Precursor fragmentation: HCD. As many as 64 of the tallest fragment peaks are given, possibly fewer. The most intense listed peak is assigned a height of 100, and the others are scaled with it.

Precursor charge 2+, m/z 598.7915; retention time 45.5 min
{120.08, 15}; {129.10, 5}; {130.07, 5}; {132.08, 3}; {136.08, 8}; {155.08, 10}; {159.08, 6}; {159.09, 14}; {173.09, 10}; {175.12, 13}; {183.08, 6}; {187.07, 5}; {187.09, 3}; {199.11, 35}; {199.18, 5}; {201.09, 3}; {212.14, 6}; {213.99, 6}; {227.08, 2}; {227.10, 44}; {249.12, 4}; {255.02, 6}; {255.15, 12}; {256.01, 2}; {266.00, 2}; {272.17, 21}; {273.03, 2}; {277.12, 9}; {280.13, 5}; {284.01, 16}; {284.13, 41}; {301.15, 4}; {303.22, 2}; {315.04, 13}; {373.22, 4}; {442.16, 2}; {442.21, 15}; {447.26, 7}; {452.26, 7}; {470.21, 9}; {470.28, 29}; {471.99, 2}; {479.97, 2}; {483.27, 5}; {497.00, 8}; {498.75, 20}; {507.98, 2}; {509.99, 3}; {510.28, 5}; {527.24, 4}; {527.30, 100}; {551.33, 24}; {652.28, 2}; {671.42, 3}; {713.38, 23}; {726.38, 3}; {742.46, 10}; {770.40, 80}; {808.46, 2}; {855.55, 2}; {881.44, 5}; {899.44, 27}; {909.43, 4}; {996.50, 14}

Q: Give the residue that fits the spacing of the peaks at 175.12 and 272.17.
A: Between the peaks lies a gap of 97.05, matching proline (P), for which the residue mass is 97.05.

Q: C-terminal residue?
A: R (arginine).

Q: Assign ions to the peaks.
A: 175.12 is y1; 272.17 is y2; 373.22 is y3; 470.28 is y4; 527.30 is y5; 713.38 is y6; 770.40 is y7; 899.44 is y8; 996.50 is y9; 498.75 is y9^2; 201.09 is b2; 255.15 is y2-NH3; 452.26 is y4-H2O; 510.28 is y5-NH3; 881.44 is y8-H2O; 183.08 is b2-H2O; 280.13 is b3-H2O; 652.28 is b6-H2O; 173.09 is a2; 155.08 is GP internal; 159.08 is EG-CO internal; 187.07 is EG internal; 199.11 is PT internal; 227.10 is PE internal; 284.13 is PEG internal; 442.21 is WGPT internal; 470.21 is PEGW internal; 159.09 is Imm-W

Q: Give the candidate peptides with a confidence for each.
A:
- EAPEGWGPTPR (99%)

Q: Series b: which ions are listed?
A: b2.

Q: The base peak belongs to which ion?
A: That peak, m/z 527.30, is y5: the last 5 residues (GPTPR), charge 1+.

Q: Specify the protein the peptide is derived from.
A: Tumor necrosis factor receptor superfamily member 6B (TNFRSF6B, O95407), residues 237 to 247.

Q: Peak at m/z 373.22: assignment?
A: m/z 373.22 is identified as y3, representing the last 3 residues (TPR), charge 1+.